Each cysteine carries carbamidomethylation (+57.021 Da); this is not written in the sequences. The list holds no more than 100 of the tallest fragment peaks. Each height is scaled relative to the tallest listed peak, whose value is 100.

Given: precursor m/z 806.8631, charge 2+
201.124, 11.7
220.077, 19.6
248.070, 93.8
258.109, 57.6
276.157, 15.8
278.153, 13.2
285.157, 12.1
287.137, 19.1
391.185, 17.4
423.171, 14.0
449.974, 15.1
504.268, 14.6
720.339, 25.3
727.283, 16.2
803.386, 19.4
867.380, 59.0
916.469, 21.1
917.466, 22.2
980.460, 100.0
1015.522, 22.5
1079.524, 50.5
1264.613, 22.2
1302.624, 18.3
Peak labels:
| m/z | ion |
|---|---|
| 276.16 | y2 +EK |
| 391.19 | y3 +D |
| 504.27 | y4 +L |
| 720.34 | y6 +TD |
| 867.38 | y7 +M(+15.99) |
| 980.46 | y8 +I |
| 1079.52 | y9 +V |
| 1264.61 | y11 +GQ |
| 248.07 | b2 +SC |
| 803.39 | y7-CH4SO |
| 916.47 | y8-CH4SO |
| 220.08 | a2 |
| 285.16 | internal-GQV |
| 287.14 | internal-TGQ |
| 917.47 | y8-CH4SO iso1 |
Leading candidate: SCTGQVIM(+15.99)TDLDEK, firm, 99%
Modifications: oxidation on M8
Chemical formula: C64H109N17O27S2
Calculated mass: 1611.7120 Da
Bonds covered: 9 of 13
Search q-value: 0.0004
From protein: SSD domain-containing protein (THAPSDRAFT_21161, B8BTM9)
Location: 931-944
Precursor neutral mass: 1611.712 Da
Residues whose order the peaks leave open: S1-C2, G4-Q5, T9-D10, E13-K14

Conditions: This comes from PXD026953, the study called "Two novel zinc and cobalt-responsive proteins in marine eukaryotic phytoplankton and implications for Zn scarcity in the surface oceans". Experimental condition: organism: Thalassiosira pseudonana; strain: CCMP1335; material: whole cells; treatment: cobalt added (no zinc); time: log phase; medium: EDTA-buffered trace metal seawater medium. The proteins had been digested by trypsin. Measurements were performed with Q Exactive as the instrument.